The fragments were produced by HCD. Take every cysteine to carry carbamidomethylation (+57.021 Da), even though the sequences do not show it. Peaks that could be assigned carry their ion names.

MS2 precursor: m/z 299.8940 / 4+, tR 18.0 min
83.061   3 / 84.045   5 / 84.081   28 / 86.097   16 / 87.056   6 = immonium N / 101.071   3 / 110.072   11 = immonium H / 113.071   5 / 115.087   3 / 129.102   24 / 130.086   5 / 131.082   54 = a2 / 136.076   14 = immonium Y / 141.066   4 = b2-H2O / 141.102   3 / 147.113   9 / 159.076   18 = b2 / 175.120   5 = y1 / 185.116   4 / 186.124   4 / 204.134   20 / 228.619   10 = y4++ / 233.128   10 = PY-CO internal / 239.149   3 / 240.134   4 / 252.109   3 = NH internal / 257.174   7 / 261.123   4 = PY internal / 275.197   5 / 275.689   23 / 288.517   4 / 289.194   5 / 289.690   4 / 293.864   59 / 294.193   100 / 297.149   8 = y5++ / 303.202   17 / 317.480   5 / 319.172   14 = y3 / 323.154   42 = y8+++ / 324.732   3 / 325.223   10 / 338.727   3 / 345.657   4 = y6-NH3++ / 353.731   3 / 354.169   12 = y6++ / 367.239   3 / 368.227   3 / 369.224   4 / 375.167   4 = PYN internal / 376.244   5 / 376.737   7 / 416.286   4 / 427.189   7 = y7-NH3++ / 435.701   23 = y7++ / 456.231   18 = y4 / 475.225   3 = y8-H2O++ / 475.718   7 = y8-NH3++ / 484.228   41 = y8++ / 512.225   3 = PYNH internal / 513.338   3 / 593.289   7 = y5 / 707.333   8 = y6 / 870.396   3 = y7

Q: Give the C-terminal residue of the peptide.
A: It is arginine (R).

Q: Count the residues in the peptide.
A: Number of residues: 11.

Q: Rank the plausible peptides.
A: ASAPYNHHGSR
Estimated confidence: 99%
Competing matches: nothing close

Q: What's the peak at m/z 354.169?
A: The peak at m/z 354.169 comes from y6++, that is, the last 6 residues (NHHGSR), charge 2+.